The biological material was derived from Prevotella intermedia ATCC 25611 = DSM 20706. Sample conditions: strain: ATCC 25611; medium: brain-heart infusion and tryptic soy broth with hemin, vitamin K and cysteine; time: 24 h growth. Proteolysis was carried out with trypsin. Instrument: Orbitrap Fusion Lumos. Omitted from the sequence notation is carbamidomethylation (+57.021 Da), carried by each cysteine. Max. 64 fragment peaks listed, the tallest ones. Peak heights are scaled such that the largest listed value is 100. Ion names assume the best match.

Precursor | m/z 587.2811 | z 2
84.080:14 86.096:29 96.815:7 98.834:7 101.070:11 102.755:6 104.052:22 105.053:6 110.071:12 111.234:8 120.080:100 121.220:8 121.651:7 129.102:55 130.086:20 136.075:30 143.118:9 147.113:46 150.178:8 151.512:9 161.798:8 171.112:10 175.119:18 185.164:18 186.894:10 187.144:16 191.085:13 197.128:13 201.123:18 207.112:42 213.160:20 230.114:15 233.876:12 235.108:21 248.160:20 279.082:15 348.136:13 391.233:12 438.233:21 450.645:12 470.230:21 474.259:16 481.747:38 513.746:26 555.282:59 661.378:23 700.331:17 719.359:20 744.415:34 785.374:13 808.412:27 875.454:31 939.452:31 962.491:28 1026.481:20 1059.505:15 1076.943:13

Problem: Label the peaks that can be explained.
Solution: y1 +K (147.113), y3 +PF (391.233), y5 +NR (661.378), y6 +M[Oxidation] (808.412), y7 +M (939.452), y7++ (470.230), y8 +S (1026.481), y8++ (513.746), b2 +FS (235.108), y1-H2O (129.102), y1-NH3 (130.086), y6-CH4SO (744.415), y7-CH4SO (875.454), y7-CH4SO++ (438.233), y8-CH4SO (962.491), y8-CH4SO++ (481.747), b3-H2O (348.136), a2 (207.112), p-CH4SO++ (555.282), imm K-NH3 (84.080), imm M (104.052), imm F (120.080)

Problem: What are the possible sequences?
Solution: FSMM[Oxidation]NRPFK, 99%

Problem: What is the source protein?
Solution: TonB-dependent receptor (CTM46_10115, A0A2D3LMQ5), residues 588 to 596 (shared; other genes: 10).

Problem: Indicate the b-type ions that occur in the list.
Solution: b2.